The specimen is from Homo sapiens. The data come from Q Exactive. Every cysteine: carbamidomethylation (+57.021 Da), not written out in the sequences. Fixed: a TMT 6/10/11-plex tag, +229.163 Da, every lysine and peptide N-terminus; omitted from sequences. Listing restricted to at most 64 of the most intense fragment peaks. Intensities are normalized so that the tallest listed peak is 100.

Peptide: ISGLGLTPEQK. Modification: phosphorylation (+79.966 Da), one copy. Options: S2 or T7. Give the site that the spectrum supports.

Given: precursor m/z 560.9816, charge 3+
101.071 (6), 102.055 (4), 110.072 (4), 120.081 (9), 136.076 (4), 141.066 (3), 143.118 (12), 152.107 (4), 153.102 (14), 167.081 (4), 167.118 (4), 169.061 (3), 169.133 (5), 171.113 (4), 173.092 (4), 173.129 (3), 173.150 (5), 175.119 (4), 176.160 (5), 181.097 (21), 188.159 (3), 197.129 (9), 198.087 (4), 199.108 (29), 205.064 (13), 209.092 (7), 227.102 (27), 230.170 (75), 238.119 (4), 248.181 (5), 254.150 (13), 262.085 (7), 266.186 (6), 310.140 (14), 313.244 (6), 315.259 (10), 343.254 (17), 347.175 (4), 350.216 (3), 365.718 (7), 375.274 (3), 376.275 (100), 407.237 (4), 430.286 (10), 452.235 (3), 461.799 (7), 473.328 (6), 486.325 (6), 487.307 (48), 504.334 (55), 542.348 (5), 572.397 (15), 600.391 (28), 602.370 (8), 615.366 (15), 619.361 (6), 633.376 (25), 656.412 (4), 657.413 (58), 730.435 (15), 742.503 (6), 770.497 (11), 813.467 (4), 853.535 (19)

With the modification on T7 there is a fit to b4 at 600.391, b5 at 657.413 and b6 at 770.497; with it on S2 there is not. The modification is on T7: ISGLGLT[+79.9663]PEQK.

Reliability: firm, 99%
Peak annotations:
376.275: y1
230.170: whole tag
657.413: b5
504.334: y2
487.307: b3
199.108: internal-PE-28
600.391: b4
227.102: internal-PE
633.376: y3
853.535: b7-98
343.254: b1
615.366: y3-18
572.397: a4
730.435: y4
143.118: internal-GL-28
770.497: b6
430.286: b2
315.259: a1
209.092: internal-PE-18
365.718: y4^2
742.503: a6
486.325: y2-18
101.071: immonium Q
102.055: immonium E
813.467: y5-98
171.113: internal-GL
407.237: y5-98^2